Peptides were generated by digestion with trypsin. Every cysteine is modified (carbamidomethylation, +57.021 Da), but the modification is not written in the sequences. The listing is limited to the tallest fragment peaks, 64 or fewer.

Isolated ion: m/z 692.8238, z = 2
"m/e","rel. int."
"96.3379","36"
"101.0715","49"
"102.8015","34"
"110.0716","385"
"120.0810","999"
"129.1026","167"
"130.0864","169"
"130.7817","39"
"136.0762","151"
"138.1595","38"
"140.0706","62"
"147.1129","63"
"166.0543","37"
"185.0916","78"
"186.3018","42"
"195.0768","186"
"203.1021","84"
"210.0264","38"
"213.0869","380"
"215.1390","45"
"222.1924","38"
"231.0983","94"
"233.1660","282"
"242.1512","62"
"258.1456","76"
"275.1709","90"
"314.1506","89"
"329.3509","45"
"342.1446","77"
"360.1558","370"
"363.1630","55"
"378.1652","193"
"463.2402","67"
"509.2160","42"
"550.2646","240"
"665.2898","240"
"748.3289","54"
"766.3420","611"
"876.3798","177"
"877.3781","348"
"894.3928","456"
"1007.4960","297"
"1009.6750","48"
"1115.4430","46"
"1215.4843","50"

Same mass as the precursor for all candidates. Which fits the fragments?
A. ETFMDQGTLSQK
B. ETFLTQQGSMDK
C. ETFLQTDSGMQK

Answer: C, ETFLQTDSGMQK. Counting the matched b and y ions gives 6 for A, 6 for B and 10 for C.

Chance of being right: 0.99
Assignments: [(147.1129, "y1 +K"), (275.1709, "y2 +Q"), (463.2402, "y4 +GM"), (550.2646, "y5 +S"), (665.2898, "y6 +D"), (766.3420, "y7 +T"), (894.3928, "y8 +Q"), (1007.4960, "y9 +L"), (231.0983, "b2 +ET"), (378.1652, "b3 +F"), (129.1026, "y1-H2O"), (130.0864, "y1-NH3"), (258.1456, "y2-NH3"), (748.3289, "y7-H2O"), (876.3798, "y8-H2O"), (877.3781, "y8-NH3"), (213.0869, "b2-H2O"), (360.1558, "b3-H2O"), (203.1021, "a2"), (242.1512, "internal LQ"), (101.0715, "immonium Q"), (120.0810, "immonium F")]